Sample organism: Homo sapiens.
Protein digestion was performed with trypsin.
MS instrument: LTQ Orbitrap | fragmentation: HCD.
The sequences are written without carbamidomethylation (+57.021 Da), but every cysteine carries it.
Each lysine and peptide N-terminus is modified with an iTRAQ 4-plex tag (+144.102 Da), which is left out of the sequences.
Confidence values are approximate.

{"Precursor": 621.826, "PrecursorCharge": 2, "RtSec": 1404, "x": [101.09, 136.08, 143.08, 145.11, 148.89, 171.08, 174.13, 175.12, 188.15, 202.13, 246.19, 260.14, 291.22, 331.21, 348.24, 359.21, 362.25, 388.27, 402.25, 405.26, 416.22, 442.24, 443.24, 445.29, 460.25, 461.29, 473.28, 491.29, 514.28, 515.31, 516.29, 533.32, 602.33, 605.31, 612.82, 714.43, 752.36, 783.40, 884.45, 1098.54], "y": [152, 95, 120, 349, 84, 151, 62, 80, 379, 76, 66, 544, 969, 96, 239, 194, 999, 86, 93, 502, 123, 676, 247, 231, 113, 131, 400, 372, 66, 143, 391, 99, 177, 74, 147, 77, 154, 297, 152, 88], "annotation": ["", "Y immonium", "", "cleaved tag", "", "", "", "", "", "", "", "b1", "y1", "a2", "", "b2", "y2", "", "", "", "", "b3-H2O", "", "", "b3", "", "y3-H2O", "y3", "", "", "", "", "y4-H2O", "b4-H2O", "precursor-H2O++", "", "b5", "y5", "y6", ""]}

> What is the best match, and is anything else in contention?
DVTYEEAK
Confidence in the match: 0.99